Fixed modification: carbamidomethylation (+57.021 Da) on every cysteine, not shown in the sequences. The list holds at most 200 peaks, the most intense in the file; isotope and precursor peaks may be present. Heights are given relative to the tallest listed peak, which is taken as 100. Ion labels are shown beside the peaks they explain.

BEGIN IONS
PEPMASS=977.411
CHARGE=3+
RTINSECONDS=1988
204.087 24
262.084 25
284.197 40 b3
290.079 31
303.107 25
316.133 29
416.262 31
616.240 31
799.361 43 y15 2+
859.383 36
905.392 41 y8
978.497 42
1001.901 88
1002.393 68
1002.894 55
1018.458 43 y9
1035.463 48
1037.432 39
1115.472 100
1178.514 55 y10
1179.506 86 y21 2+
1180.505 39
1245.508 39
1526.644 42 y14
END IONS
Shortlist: {"GLLCEENIDECAGGPHCLNGGQCVDR": "90%"}
Calculated mass: 2929.2211 Da
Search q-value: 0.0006

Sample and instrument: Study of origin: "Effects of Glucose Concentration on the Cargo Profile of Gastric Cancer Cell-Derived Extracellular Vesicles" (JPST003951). Species: Mus musculus. The sample: strain: GAN-KP gastric cancer cells; material: extracellular vesicles from conditioned medium. Protease for the digest: trypsin. Instrument: Q Exactive.